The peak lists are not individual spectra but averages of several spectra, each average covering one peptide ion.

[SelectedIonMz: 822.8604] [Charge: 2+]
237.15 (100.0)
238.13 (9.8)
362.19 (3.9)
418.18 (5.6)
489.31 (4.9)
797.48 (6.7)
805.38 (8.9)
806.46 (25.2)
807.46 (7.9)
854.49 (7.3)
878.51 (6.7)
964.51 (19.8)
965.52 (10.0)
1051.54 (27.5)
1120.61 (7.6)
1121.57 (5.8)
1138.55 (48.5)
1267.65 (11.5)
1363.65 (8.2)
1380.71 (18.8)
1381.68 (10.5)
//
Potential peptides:
#1 TYNGASSSATEWENK, 0.90
Share of listed intensity explained: 84%
Peaks accounted for: 237.15 (a2), 362.19 (b3-NH3), 418.18 (b4-H2O), 489.31 (b5-H2O), 806.46 (y6), 807.46 (y6 13C), 964.51 (y8), 965.52 (y8 13C), 1051.54 (y9), 1120.61 (y10-H2O), 1138.55 (y10), 1363.65 (y13-NH3), 1380.71 (y13), 1381.68 (y13 13C)

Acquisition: The biological source of the sample is Zea mays. MS/MS fragmentation: HCD. Expect fragment mass errors of up to 0.5 m/z.